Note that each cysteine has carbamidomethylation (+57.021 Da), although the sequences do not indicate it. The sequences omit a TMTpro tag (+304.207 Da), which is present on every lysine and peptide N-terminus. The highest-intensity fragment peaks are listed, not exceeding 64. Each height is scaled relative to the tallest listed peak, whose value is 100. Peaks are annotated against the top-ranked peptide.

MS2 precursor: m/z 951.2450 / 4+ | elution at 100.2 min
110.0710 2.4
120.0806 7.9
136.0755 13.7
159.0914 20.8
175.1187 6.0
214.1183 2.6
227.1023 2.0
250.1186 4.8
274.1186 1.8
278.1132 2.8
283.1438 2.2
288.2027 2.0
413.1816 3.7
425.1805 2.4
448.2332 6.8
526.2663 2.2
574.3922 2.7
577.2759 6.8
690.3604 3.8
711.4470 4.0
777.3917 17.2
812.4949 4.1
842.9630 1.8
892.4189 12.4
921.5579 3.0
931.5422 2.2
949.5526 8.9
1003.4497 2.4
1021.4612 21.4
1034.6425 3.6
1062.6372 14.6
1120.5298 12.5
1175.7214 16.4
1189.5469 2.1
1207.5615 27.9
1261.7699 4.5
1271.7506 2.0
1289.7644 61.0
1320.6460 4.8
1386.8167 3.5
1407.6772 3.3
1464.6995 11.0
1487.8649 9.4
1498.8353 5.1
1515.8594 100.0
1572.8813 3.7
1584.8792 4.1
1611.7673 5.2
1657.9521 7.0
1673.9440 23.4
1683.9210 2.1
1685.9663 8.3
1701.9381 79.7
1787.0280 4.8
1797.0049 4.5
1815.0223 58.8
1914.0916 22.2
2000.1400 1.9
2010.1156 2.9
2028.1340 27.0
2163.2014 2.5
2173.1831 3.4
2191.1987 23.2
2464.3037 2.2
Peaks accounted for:
175.1187  y_1
288.2027  y_2
448.2332  y_3
577.2759  y_4
690.3604  y_5
777.3917  y_6
892.4189  y_7
1021.4612  y_8
1120.5298  y_9
1207.5615  y_10
1320.6460  y_11
1407.6772  y_12
1464.6995  y_13
1611.7673  y_14
574.3922  b_3
711.4470  b_4
812.4949  b_5
949.5526  b_6
1062.6372  b_7
1175.7214  b_8
1289.7644  b_9
1386.8167  b_10
1515.8594  b_11
1701.9381  b_12
1815.0223  b_13
1914.0916  b_14
2028.1340  b_15
2191.1987  b_16
1003.4497  y_8-H2O
1189.5469  y_10-H2O
931.5422  b_6-H2O
1271.7506  b_9-H2O
1498.8353  b_11-NH3
1683.9210  b_12-H2O
842.9630  b_12-NH3^2+
1797.0049  b_13-H2O
2010.1156  b_15-H2O
2173.1831  b_16-H2O
2464.3037  b_19-H2O
921.5579  a_6
1034.6425  a_7
1261.7699  a_9
1487.8649  a_11
1673.9440  a_12
1787.0280  a_13
2000.1400  a_15
2163.2014  a_16
214.1183  internal VN
227.1023  internal PE
250.1186  internal NY-CO
278.1132  internal NY
413.1816  internal PEW
425.1805  internal NYF
526.2663  internal PEWL
110.0710  Imm-H
120.0806  Imm-F
136.0755  Imm-Y
159.0914  Imm-W
Proposed peptide: AVVHTHLLNPEWLVNYFGSLSVEDSLECLR
How sure: 99%
Close rivals: n/a
Modified residues: only the fixed ones | Monoisotopic mass: 3800.9521 Da | Bonds covered: 27 of 29 | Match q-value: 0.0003 | From protein: Clathrin heavy chain 1 (Cltc, P11442) | Protein positions: 639-668 | Neutral mass: 3800.951 Da

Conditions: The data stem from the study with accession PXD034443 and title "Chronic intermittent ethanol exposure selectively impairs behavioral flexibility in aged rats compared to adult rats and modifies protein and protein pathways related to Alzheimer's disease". This sample is of Rattus norvegicus origin. The sample: material: hippocampus; time: aged (70 weeks old at start); tmt mix: ethanol gavage and water gavage rats; fraction: 15. The enzyme used for digestion was trypsin. For these measurements the instrument was Q Exactive HF.